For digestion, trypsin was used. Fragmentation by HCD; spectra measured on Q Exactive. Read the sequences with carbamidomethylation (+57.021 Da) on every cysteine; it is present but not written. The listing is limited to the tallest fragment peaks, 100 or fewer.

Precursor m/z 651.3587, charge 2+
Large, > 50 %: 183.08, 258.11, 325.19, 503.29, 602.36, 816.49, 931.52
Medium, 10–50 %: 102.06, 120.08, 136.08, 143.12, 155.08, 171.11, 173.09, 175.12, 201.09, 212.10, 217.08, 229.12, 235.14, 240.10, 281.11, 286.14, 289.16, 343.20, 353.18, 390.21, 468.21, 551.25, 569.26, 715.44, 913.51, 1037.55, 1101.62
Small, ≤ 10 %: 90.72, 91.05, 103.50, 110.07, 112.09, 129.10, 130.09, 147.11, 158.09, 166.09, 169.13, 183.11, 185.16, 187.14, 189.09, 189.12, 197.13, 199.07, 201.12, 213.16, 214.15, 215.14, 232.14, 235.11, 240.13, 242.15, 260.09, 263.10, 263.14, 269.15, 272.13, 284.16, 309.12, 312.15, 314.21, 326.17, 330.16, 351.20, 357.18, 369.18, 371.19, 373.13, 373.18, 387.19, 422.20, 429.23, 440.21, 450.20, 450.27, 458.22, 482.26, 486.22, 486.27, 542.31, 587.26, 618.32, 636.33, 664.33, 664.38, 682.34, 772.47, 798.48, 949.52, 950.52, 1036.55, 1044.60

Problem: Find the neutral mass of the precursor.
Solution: That works out to 1300.703 Da: (m/z − 1.00728) × 2.

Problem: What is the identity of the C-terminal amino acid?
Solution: R = arginine.

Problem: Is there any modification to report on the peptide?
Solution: The answer is no.

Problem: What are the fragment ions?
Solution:
  175.12 y1+ +R
  232.14 y2+ +G
  289.16 y3+ +G
  390.21 y4+ +T
  503.29 y5+ +L
  602.36 y6+ +V
  715.44 y7+ +I
  816.49 y8+ +T
  931.52 y9+ +D
  1044.60 y10+ +L
  1101.62 y11+ +G
  201.09 b2+ +EA
  258.11 b3+ +G
  371.19 b4+ +L
  486.22 b5+ +D
  587.26 b6+ +T
  158.09 y1-NH3+
  272.13 y3-NH3+
  373.18 y4-NH3+
  486.27 y5-NH3+
  798.48 y8-H2O+
  913.51 y9-H2O+
  542.31 y11-H2O++
  183.08 b2-H2O+
  240.10 b3-H2O+
  353.18 b4-H2O+
  468.21 b5-H2O+
  569.26 b6-H2O+
  682.34 b7-H2O+
  102.06 a1+
  173.09 a2+
  343.20 a4+
  458.22 a5+
  143.12 internal GL-CO
  171.11 internal GL
  185.16 internal IV-CO
  187.14 internal TI-CO
  189.09 internal DT-CO
  197.13 internal TI-H2O
  199.07 internal DT-H2O
  201.12 internal LD-CO
  213.16 internal IV
  215.14 internal TI
  217.08 internal DT
  229.12 internal LD
  242.15 internal AGL
  286.14 internal GLD
  312.15 internal LDT-H2O
  314.21 internal TIV
  330.16 internal LDT
  357.18 internal AGLD
  387.19 internal GLDT
  429.23 internal DTIV
  112.09 Imm-R-NH3

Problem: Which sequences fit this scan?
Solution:
1) EAGLDTIVLTGGR (prob. 0.99)

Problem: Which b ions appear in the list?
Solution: b2, b3, b4, b5 and b6.

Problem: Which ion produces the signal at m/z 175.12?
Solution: The ion observed at m/z 175.12 is y1+. It represents the last residue (R), charge 1+.

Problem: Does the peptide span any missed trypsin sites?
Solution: No site was missed.